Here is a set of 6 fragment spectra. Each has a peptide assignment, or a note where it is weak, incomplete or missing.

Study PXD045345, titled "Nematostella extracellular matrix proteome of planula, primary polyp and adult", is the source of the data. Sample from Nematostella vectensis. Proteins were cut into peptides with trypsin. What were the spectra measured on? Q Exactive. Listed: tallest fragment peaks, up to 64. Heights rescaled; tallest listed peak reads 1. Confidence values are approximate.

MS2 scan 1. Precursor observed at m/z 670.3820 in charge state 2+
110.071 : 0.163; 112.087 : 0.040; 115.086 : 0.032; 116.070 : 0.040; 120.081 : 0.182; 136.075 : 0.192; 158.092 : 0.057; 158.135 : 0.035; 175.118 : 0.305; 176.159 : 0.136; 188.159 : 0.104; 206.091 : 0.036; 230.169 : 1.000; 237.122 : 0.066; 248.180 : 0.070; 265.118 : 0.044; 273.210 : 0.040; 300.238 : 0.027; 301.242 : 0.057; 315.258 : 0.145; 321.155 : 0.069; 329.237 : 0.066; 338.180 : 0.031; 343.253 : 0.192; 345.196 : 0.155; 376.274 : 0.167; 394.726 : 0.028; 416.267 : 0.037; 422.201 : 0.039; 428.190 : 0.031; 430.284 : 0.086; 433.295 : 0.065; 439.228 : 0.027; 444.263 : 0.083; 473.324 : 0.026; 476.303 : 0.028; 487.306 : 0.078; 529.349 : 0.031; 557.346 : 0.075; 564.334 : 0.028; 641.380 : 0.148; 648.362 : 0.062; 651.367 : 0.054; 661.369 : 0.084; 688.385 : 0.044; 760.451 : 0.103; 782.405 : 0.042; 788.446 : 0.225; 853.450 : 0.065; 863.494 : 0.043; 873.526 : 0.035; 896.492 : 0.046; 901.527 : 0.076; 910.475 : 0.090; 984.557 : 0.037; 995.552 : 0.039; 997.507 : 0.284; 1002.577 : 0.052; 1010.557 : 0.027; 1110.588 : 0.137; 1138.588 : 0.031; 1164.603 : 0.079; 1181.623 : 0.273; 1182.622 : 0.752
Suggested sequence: (+229.16)-DVLMSMGK(+229.16) isolated at M+1
Match probability: 90%
Assigned peaks:
230.169,intact tag
376.274,y1
345.196,b1
661.369,precursor-17(2+)
444.263,b2
557.346,b3
433.295,y2
651.367,y4
688.385,b4
782.405,y5
416.267,a2
529.349,a3
564.334,y3

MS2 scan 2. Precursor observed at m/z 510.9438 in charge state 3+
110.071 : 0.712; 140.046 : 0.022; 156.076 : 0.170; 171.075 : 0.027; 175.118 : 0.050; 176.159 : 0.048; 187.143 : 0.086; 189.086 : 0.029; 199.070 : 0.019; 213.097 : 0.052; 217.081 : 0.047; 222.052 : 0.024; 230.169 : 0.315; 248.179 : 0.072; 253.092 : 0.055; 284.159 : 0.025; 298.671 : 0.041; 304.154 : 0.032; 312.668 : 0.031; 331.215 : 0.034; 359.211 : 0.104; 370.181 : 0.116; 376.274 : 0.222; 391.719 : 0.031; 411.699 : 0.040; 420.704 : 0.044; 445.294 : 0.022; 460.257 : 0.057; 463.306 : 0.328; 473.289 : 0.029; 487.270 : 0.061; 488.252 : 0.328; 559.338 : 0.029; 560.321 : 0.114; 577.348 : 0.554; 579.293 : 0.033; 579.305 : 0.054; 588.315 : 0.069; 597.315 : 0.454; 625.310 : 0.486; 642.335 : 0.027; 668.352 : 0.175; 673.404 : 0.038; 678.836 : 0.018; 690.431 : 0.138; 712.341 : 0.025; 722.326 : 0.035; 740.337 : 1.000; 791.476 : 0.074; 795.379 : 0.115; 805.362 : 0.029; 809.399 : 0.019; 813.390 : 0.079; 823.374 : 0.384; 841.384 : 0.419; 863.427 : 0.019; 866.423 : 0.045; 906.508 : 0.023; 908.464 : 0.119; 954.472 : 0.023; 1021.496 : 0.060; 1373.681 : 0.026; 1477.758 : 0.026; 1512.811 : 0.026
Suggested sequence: (+229.16)-EQ(+0.98)HDTLNSK(+229.16)
Match probability: 99%
Assigned peaks:
740.337,b4
110.071,H immonium
577.348,y3
625.310,b3
597.315,a3
841.384,b5
823.374,b5-18
463.306,y2
488.252,b2
230.169,intact tag
376.274,y1
690.431,y4
560.321,y3-17
359.211,b1
813.390,a5
791.476,y5
460.257,a2
253.092,internal-HD
217.081,internal-DT
673.404,y4-17
722.326,b4-18
331.215,a1
304.154,b3-18(2+)
559.338,y3-18
189.086,internal-DT-28
712.341,a4
954.472,b6
906.508,y6
445.294,y2-18
199.070,internal-DT-18

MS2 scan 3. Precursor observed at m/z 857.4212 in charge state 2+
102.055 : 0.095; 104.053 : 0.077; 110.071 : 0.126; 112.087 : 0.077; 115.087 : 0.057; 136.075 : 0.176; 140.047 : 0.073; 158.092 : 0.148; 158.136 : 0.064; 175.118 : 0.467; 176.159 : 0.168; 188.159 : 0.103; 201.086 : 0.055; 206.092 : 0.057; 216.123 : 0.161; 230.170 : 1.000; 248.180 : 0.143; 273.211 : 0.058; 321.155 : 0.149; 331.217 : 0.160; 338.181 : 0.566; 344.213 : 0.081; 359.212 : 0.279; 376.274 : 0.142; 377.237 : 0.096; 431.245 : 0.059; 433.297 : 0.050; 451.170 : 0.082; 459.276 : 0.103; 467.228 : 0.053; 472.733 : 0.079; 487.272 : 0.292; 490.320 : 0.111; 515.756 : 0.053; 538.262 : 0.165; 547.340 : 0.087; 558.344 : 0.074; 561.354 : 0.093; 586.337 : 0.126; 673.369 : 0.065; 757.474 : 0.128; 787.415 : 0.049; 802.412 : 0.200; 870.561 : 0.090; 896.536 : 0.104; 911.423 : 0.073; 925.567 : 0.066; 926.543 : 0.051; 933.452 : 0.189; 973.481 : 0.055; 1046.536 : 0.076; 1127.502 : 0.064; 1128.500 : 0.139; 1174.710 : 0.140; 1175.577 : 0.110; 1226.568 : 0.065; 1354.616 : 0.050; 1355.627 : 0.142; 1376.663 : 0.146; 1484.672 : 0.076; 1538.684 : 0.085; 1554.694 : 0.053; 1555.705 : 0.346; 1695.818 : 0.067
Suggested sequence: (+229.16)-EQVSEMLEAEYR isolated at M+1
Match probability: 99%
Assigned peaks:
230.170,intact tag
338.181,y2
175.118,y1
487.272,b2
359.212,b1
802.412,b5
933.452,b6
136.075,Y immonium
538.262,y4
331.217,a1
321.155,y2-17
158.092,y1-17
1355.627,y11 iso1
1128.500,y9 iso1
586.337,b3
1175.577,b8
459.276,a2
102.055,E immonium
104.053,M immonium
112.087,R-17 immonium
1046.536,b7
558.344,a3
911.423,y7
1226.568,y10
673.369,b4
1127.502,y9
201.086,internal-EA
467.228,y3
1354.616,y11

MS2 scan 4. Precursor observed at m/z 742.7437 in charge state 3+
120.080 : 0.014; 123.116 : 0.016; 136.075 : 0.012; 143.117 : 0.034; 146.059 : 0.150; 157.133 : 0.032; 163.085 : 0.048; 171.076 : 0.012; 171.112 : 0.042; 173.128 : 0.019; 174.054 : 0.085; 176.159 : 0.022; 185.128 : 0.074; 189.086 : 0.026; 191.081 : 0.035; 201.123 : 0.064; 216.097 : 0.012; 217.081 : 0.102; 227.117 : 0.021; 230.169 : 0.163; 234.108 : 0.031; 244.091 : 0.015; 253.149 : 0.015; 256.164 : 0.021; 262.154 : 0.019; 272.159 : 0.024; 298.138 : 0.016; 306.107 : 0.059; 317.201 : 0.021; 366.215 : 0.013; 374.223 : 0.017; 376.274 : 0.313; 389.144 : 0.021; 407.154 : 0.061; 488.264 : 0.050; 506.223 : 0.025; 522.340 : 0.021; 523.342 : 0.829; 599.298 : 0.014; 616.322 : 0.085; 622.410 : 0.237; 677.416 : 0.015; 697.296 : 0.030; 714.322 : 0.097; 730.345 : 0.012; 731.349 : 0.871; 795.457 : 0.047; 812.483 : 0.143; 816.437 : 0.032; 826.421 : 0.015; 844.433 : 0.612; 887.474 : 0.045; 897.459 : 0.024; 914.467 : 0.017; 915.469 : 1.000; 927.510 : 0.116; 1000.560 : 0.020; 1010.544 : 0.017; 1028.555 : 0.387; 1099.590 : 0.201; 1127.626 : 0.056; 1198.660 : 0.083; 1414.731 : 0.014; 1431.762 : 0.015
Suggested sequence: (+229.16)-SGNQDLALAVTDW(+3.99)VFK(+229.16)
Match probability: 90%
Assigned peaks:
915.469,b7
731.349,b5
523.342,y2
844.433,b6
1028.555,b8
376.274,y1
622.410,y3
1099.590,b9
230.169,intact tag
812.483,y4
927.510,y5
217.081,internal-TD
714.322,b5-17
616.322,b4
1198.660,b10
185.128,internal-LA
201.123,internal-VT
407.154,internal-TDW(+3.99)
306.107,internal-DW(+3.99)
1127.626,y7
488.264,b3
795.457,y4-17
887.474,a7
171.112,internal-AV
143.117,internal-AV-28
157.133,internal-LA-28
816.437,a6
189.086,internal-TD-28
506.223,internal-VTDW(+3.99)
897.459,b7-18
272.159,internal-AVT
256.164,internal-ALA
317.201,b1
389.144,internal-TDW(+3.99)-18
1000.560,a8
173.128,internal-VT-28
1010.544,b8-18
374.223,b2
826.421,b6-18
244.091,internal-QD
120.080,F immonium
1414.731,b12
599.298,b4-17
216.097,internal-QD-28

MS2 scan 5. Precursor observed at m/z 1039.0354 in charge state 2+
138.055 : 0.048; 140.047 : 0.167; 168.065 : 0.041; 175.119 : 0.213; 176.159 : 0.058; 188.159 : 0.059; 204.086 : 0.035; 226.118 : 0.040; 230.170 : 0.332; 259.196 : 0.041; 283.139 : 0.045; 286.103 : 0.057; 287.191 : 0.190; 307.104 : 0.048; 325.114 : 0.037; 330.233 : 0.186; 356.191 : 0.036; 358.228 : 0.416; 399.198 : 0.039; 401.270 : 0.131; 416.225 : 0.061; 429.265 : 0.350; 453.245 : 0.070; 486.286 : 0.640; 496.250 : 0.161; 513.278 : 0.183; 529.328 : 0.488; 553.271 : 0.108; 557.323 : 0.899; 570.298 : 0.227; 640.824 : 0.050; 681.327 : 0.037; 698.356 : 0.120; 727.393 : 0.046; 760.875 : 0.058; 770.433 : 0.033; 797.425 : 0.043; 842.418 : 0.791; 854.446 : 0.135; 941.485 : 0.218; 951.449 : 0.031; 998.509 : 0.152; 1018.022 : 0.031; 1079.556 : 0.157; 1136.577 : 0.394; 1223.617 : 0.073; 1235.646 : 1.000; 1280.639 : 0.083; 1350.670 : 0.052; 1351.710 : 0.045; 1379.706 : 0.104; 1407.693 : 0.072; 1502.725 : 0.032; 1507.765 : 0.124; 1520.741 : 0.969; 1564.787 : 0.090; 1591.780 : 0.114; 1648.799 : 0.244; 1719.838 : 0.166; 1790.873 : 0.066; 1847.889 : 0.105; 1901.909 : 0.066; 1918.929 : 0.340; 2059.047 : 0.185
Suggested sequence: (+229.16)-GAAGAP(+15.99)GDVGPQGVQGPP(+15.99)GAR
Match probability: 75%
Lower-ranked matches: other (prob. 25%)
Assigned peaks:
1235.646,y13
1520.741,y16
557.323,b5
842.418,b8
486.286,b4
529.328,a5
358.228,b2
1136.577,y12
429.265,b3
230.170,intact tag
1648.799,y18
570.298,y6
941.485,b9
175.119,y1
287.191,b1
330.233,a2
513.278,y5
1719.838,y19
496.250,y5-17
1079.556,y11
998.509,b10
854.446,y9
401.270,a3
1507.765,b15
698.356,y7
1591.780,y17
553.271,y6-17
1379.706,b14
1564.787,b16
1280.639,b13
1223.617,b12
1407.693,y15
1790.873,y20
416.225,y4
760.875,y16(2+)
286.103,internal-P(+15.99)GD
1350.670,y14
727.393,b7
1351.710,a14
283.139,internal-GPQ
797.425,y8
259.196,a1
226.118,internal-PQ
399.198,y4-17
681.327,y7-17
1502.725,y16-18

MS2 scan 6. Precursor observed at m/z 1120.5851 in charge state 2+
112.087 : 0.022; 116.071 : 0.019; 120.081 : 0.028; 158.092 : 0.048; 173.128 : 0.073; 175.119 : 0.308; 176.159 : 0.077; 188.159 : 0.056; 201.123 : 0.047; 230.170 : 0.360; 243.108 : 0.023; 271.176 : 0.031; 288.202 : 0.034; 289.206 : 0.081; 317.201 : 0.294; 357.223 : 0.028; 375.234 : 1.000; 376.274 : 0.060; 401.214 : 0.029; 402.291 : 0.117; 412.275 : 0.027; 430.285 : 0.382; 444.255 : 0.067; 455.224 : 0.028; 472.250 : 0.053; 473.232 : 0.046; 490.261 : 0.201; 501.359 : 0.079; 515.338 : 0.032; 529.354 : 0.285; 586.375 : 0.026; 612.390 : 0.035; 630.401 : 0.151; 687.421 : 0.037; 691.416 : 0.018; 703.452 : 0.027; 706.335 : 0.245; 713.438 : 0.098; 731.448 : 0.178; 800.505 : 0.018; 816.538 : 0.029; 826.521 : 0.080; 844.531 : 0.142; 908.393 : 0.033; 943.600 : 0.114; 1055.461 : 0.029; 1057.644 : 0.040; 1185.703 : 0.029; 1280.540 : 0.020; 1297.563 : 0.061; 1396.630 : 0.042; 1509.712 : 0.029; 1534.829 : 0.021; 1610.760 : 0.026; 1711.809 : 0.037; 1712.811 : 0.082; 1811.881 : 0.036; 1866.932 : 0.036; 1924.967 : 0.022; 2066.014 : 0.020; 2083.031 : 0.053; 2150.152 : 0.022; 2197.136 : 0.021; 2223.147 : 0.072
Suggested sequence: (+229.16)-SLVTTLVNQFSDSEN(+0.98)SIR
Match probability: 99%
Assigned peaks:
375.234,y3
430.285,b2
230.170,intact tag
175.119,y1
317.201,b1
529.354,b3
706.335,y6
490.261,y4
731.448,b5
630.401,b4
844.531,b6
402.291,a2
943.600,b7
713.438,b5-18
289.206,a1
826.521,b6-18
501.359,a3
173.128,internal-VT-28
1297.563,y11
472.250,y4-18
158.092,y1-17
201.123,internal-VT
473.232,y4-17
1396.630,y12
1057.644,b8
1711.809,y15
612.390,b4-18
288.202,y2
908.393,y8
271.176,y2-17
1509.712,y13
816.538,a6
1055.461,y9
1185.703,b9
357.223,y3-18
120.081,F immonium
412.275,b2-18
703.452,a5
1610.760,y14
243.108,internal-NQ
112.087,R-17 immonium
1534.829,b12
1280.540,y11-17